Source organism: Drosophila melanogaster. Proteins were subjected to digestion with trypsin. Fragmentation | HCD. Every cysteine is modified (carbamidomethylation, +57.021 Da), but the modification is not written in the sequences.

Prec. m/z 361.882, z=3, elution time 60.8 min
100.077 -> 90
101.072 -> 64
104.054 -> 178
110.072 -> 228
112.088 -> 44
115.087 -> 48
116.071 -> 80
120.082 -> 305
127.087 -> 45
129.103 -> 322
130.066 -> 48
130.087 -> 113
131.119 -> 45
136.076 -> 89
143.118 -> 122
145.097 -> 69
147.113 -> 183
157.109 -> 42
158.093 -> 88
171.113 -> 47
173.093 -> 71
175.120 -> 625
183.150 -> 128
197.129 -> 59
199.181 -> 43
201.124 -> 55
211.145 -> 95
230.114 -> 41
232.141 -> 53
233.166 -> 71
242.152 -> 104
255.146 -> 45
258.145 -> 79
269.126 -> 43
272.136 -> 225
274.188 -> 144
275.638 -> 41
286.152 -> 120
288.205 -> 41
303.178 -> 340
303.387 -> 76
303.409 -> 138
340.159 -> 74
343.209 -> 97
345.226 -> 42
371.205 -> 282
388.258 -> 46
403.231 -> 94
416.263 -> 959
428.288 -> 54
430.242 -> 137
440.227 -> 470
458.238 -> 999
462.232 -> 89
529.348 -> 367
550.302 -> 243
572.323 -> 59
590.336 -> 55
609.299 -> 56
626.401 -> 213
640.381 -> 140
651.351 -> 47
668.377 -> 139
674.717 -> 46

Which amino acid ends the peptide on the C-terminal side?
R (arginine).

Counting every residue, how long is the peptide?
Its length is 9 residues.

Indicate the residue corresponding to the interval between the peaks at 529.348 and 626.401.
The gap equals 97.053 and corresponds to proline (P), which has a residue mass of 97.053.

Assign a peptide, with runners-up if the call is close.
RDVSPLIQR [firm, 99%]

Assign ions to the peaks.
458.238 is b4, 416.263 is y3, 175.120 is y1, 440.227 is b4-18, 529.348 is y4, 303.178 is y2, 371.205 is b3, 272.136 is b2, 626.401 is y5, 640.381 is a6, 668.377 is b6, 430.242 is a4, 183.150 is internal-PL-28, 286.152 is y2-17, 242.152 is internal-IQ, 343.209 is a3, 211.145 is internal-PL, 158.093 is y1-17, 101.072 is Imm-Q, 651.351 is b6-17, 112.088 is Imm-R-17, 157.109 is y1-18

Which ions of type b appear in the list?
b2, b3, b4 and b6.

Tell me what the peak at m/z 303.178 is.
Ion: y2. m/z: 303.178. Corresponds to the last 2 residues (QR), charge 1+.